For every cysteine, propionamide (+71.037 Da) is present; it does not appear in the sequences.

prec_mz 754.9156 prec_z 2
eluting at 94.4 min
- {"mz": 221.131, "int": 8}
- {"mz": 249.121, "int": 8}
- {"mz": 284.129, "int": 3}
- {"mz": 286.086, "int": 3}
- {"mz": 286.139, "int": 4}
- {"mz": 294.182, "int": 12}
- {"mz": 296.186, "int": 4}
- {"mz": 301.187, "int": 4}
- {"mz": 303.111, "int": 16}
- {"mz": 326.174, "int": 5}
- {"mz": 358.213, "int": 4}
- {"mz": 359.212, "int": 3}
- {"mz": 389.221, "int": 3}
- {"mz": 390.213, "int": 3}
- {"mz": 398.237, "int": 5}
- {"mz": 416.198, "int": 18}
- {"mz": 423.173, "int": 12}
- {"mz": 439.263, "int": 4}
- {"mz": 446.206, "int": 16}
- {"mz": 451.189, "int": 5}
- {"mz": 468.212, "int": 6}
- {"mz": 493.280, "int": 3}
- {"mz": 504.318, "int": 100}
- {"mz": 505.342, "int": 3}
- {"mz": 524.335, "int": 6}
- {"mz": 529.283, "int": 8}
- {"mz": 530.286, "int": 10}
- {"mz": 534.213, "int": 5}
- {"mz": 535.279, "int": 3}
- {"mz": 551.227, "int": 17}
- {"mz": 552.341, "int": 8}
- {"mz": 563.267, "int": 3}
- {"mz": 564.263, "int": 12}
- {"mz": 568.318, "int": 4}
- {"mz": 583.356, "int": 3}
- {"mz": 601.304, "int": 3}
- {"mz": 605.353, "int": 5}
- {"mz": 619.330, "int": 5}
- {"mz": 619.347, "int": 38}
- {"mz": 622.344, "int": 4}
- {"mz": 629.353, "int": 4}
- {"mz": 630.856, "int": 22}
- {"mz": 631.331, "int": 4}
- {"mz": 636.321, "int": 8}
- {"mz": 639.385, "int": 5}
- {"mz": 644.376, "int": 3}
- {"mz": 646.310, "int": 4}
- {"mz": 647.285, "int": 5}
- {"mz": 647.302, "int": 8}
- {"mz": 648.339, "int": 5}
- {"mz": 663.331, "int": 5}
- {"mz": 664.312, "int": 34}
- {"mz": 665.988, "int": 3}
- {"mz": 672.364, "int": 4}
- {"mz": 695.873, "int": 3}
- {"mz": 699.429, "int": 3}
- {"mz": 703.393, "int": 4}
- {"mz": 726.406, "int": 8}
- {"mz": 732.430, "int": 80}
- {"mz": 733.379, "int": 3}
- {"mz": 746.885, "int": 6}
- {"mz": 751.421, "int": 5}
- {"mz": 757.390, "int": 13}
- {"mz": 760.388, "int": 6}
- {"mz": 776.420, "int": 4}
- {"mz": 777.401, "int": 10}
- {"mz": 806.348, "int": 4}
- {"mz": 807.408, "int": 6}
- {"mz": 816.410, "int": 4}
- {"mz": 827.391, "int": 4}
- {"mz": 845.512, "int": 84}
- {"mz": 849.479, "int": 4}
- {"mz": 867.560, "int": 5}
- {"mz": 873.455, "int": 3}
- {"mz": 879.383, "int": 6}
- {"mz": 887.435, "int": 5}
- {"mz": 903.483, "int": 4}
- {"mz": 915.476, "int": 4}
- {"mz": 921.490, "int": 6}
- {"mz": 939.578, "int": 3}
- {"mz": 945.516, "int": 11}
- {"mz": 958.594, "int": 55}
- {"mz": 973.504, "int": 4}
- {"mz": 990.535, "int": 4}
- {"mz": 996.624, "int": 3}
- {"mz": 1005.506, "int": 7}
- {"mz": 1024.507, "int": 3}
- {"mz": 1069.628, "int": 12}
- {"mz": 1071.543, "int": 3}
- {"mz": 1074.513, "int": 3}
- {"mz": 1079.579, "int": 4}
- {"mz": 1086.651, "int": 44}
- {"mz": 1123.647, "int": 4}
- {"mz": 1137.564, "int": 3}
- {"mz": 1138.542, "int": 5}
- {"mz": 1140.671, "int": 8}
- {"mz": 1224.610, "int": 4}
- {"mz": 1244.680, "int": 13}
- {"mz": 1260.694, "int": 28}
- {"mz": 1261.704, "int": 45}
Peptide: TFCQLILDPIFK, confident, 99%
Mods: only the fixed ones; Share of listed intensity explained: 62%; Cleavages seen: 8 of 11; Protein match: Elongation factor 2 (EEF2, P13639); Location: 288-299; Observed mass: 1507.817 Da; Order not fixed by the main ion series: T1-F2, P9-I10, F11-K12
Peaks accounted for:
y4	504.318
y7	845.512
y6	732.430
y8	958.594
y9	1086.651
y5	619.347
b5	664.312
y10	1260.694
y10++	630.856
int CQL	416.198
b4	551.227
int CQ	303.111
y2	294.182
y9-NH3	1069.628
b3	423.173
b6	777.401
a2	221.131
a5	636.321
b2	249.121
int CQLI	529.283
b8	1005.506
b5-NH3	647.285
b5-H2O	646.310
int PIF	358.213
y10-NH3++	622.344
int FCQL	563.267
b7-NH3	873.455
y11-NH3++	695.873

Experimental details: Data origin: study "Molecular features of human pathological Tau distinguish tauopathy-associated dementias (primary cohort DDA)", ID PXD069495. The sample under study is from Homo sapiens. Proteolysis was carried out with trypsin. What were the spectra measured on? timsTOF Pro.